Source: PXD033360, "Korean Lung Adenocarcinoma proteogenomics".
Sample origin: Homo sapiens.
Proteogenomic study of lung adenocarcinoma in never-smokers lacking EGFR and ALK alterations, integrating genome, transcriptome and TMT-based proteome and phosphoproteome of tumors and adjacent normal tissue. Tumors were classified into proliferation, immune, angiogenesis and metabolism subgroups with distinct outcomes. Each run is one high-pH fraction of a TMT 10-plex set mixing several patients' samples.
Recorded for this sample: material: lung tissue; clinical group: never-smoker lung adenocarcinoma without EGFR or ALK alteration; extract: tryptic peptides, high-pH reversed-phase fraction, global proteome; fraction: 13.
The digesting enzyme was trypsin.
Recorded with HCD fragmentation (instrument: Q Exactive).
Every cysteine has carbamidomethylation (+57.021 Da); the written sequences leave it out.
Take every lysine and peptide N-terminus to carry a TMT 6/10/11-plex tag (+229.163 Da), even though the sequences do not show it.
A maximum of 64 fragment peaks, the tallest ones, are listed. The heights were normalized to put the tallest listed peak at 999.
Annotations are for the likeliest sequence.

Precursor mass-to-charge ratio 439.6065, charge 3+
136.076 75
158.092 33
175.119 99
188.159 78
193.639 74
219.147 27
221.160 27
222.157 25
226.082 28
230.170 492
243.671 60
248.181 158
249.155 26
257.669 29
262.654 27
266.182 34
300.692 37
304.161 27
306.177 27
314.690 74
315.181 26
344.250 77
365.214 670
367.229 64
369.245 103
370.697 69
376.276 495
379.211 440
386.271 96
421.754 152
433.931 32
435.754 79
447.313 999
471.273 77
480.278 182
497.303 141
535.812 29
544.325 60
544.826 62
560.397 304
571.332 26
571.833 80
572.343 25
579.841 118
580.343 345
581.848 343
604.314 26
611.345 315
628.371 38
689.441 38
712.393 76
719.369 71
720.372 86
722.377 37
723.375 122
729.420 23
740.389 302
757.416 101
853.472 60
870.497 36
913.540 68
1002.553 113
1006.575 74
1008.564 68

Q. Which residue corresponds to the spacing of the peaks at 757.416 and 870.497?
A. Gap: 113.081 | Match: leucine or isoleucine (L/I) | Residue mass: 113.084

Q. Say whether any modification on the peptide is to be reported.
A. No reportable modification.

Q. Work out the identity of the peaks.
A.
y1	376.276
y2	447.313
y3	560.397
y4	689.441
b1	386.271
b1^2	193.639
b2^2	257.669
b3	628.371
b3^2	314.690
b4	757.416
b4^2	379.211
b5	870.497
b5^2	435.754
b6^2	471.273
b2-NH3	497.303
b2-NH3^2	249.155
b3-NH3	611.345
b3-NH3^2	306.177
b4-NH3	740.389
b4-NH3^2	370.697
b5-NH3	853.472
a4	729.420
p-NH3^3	433.931
tag ion	230.170

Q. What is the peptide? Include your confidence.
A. RQNEIAK, probability 99%

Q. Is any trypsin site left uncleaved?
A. 1 altogether: after R1.

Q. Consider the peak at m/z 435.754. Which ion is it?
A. m/z: 435.754 | Ion: b5^2 | Description: the first 5 residues (RQNEI), charge 2+

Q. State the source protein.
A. Structural maintenance of chromosomes protein 1A (SMC1A, Q14683), residues 799 to 805.